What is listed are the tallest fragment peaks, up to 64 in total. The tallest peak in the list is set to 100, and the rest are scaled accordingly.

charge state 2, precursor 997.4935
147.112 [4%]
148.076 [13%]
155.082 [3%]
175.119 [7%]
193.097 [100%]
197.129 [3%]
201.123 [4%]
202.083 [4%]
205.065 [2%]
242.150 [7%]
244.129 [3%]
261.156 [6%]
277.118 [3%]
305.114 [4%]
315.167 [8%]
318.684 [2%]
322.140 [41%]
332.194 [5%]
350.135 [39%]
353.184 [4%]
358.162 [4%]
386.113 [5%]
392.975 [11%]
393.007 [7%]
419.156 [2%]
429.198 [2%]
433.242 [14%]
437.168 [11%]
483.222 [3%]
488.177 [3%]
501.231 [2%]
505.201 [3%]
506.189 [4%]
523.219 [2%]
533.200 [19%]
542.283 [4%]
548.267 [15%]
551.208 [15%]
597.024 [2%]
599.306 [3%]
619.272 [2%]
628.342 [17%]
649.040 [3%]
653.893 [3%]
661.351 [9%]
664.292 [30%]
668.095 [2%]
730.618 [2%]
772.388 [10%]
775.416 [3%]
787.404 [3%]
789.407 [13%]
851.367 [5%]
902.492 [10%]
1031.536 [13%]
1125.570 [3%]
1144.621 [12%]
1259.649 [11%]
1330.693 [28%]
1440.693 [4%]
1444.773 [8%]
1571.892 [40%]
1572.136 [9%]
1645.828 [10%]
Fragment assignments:
y1 +K 147.112
y2 +N 261.156
y3 +A 332.194
y4 +T 433.242
y5 +D 548.267
y6 +L 661.351
y7 +Q 789.407
y8 +I 902.492
y9 +E 1031.536
y10 +L 1144.621
y11 +D 1259.649
y12 +A 1330.693
b2 +(cam)-YE 350.135
b3 +S 437.168
b4 +N 551.208
b5 +I 664.292
y2-NH3 244.129
y3-NH3 315.167
y7-NH3 772.388
b3-H2O 419.156
b4-H2O 533.200
a1 193.097
a2 322.140
internal SN 202.083
internal IQ 242.150
internal DLE 358.162
internal ADLE 429.198
Sequences that fit:
  (cam)-YESNIADLEIQLDTANK, 75%
  anything else, 25%
Precursor neutral mass: 1992.972 Da

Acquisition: The material is from Schistosoma mansoni. Experimental condition: material: esophageal fragment; time: adult, 45 days after mouse infection. Cleavage enzyme: trypsin.